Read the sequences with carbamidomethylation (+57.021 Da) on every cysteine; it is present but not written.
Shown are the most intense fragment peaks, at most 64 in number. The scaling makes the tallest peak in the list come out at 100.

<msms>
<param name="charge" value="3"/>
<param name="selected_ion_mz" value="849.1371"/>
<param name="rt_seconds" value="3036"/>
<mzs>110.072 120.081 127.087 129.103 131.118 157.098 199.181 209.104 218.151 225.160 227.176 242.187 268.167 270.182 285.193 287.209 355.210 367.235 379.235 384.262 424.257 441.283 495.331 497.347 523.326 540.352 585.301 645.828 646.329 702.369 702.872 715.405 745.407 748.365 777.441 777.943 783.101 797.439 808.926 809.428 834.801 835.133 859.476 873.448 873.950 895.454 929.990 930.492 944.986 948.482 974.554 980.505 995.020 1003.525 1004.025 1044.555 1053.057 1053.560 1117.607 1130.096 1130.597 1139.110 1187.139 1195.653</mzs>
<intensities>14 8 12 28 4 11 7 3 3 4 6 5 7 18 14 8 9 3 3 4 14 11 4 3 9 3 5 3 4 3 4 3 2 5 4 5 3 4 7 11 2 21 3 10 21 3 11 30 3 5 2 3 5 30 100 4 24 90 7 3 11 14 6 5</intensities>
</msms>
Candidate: GVLK[+43.0058]VFLENVIRDAVTYTEHAK
Confidence in the match: 0.70
Alternatives: [+43.0058]-GVLKVFLENVIRDAVTYTEHAK (prob. 0.30)
The site of the modification is ambiguous.
Species: Homo sapiens
Labelled peaks, assuming the first: 1003.525 [y17++], 129.103 [a2], 1053.057 [y18++], 270.182 [b3], 424.257 [b4-NH3], 110.072 [imm H], 929.990 [y16++], 809.428 [y14++ iso1], 441.283 [b4], 157.098 [b2], 873.448 [y15++], 523.326 [b5-NH3], 355.210 [y3], 120.081 [imm F], 808.926 [y14++], 995.020 [y17-NH3++], 242.187 [a3], 948.482 [y8], 585.301 [y5], 748.365 [y6], 1044.555 [y18-NH3++], 702.872 [y12++ iso1], 384.262 [internal-VLK[+43.0058]], 646.329 [y11++ iso1], 540.352 [b5], 218.151 [y2], 645.828 [y11++], 1130.096 [y19-NH3++], 702.369 [y12++]

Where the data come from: Organism of origin: Homo sapiens. Experimental condition: clinical group: histologically normal; time: fetal; material: ovary; extract: basic reversed-phase peptide fractionation; method: basic reversed-phase fractionation, LTQ Orbitrap Velos; fraction: 04. Digested with trypsin. Fragmentation method: HCD.